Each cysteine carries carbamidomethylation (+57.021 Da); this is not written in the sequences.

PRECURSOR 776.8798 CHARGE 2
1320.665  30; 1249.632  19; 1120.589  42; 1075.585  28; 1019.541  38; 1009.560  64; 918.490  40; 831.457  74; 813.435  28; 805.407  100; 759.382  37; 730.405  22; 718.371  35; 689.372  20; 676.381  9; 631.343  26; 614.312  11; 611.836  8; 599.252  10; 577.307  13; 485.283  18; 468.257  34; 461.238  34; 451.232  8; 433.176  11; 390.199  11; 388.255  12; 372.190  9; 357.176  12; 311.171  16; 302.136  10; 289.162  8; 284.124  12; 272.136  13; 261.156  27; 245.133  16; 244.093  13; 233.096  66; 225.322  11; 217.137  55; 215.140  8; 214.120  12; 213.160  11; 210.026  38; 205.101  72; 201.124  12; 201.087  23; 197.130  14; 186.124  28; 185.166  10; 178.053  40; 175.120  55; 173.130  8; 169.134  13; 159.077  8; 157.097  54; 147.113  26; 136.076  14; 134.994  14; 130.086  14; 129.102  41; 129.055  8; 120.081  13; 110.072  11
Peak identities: 147.113: y1, 261.156: y2, 390.199: y3, 461.238: y4, 631.343: y6, 718.371: y7, 805.407: y8, 918.490: y9, 1019.541: y10, 1120.589: y11, 1249.632: y12, 1320.665: y13, 233.096: b2, 433.176: b4, 129.102: y1-18, 130.086: y1-17, 372.190: y3-18, 614.312: y6-17, 451.232: y9-17^2, 205.101: a2, 284.124: int AET-18, 302.136: int AET
Match: TMAETTISSGLAENK
P(correct): 0.99
PTMs: none
Elemental formula: C63H109N17O26S
Theoretical neutral mass: 1551.7450 Da
Matched intensity: 43%
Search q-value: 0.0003
Precursor neutral mass: 1551.745 Da
Order not fixed by the main ion series: T1-M2, G10-L11

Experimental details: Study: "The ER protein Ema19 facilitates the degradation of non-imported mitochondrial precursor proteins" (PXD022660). The study covers Chlamydomonas reinhardtii and Saccharomyces cerevisiae. The enzyme used for digestion was trypsin. Spectrometer: Q Exactive HF. Peaks come from MaxQuant's processed lists, in which most multiply charged fragments are given as 1+.